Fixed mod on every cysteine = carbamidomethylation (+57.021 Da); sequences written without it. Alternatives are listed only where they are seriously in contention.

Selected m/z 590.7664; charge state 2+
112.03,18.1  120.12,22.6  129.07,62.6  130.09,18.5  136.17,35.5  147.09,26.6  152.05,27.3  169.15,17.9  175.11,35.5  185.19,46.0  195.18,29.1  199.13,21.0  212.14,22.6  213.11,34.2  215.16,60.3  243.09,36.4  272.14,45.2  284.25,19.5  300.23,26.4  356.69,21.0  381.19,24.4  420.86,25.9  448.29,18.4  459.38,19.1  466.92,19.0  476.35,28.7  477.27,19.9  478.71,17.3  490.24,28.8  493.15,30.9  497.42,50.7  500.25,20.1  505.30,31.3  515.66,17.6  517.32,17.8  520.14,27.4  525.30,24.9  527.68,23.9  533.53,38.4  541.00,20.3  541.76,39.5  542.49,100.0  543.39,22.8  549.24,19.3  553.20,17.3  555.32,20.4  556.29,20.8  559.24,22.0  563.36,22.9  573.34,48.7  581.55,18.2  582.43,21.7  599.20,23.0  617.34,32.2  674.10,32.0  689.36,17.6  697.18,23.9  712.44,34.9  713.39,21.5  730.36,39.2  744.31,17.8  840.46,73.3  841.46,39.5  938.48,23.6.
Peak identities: 175.11 -> y1 | 215.16 -> a2 | 243.09 -> b2 | 272.14 -> y2 or a3 | 300.23 -> b3 | 420.86 -> y8-H3PO4++ | 541.76 -> precursor-H3PO4++ | 553.20 -> b6-H3PO4 | 599.20 -> y5-H3PO4 | 697.18 -> y5 | 712.44 -> y6-H3PO4 | 840.46 -> y8-H3PO4 | 841.46 -> y8-H3PO4 13C | 938.48 -> y8
Top hit: LEGALS(ph)EEPR (prob. 99%)
Elemental formula: C46H78N13O21P; Theoretical neutral mass: 1179.5173 Da; Explained intensity: 27%; Protein's organism: Homo sapiens

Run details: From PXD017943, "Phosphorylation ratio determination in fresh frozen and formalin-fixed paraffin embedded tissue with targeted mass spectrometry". Species: Homo sapiens. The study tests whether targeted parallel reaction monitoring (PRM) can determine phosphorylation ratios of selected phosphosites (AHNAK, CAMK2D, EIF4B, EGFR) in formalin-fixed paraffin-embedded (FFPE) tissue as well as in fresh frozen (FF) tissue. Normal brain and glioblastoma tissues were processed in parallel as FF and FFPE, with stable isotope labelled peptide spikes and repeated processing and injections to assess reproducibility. Experimental condition: material: fresh frozen brain tissue; clinical group: normal brain. Recorded on Orbitrap Fusion Lumos. The fragment scans are low resolution (about ±0.5 m/z).